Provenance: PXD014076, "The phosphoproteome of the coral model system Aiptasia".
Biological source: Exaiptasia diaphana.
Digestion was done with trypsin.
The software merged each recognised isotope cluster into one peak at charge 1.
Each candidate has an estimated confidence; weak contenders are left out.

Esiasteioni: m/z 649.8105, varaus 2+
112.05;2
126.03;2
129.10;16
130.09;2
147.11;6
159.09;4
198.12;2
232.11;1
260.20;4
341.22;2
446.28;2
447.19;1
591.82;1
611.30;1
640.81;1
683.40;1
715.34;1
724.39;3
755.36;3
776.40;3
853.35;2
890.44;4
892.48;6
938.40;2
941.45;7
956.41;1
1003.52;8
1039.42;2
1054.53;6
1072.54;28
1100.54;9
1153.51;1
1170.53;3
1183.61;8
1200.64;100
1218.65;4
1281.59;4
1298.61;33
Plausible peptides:
* KS[+79.9663]LNSNEWIK, probability 99%
Modified residues: phosphorylation on S2 | Molecular formula: C54H88N15O20P | Explained intensity: 47% | Bond coverage: 7 of 9 | Observed mass: 1297.606 Da | Order not shown by the fragments: S5-E7
Peak assignments: {"prec": 1298.61, "y9-H3PO4": 1072.54, "y1-H2O": 129.10, "y8": 1003.52, "b8-H3PO4": 941.45, "y1": 147.11, "b9-H3PO4": 1054.53, "Imm-W": 159.09, "y2": 260.20, "y7": 890.44, "y9": 1170.53, "y6": 776.40, "b7-H3PO4": 755.36, "b7": 853.35, "y3": 446.28, "b2-H3PO4": 198.12, "b8": 1039.42, "y1-NH3": 130.09, "prec-H2O++": 640.81}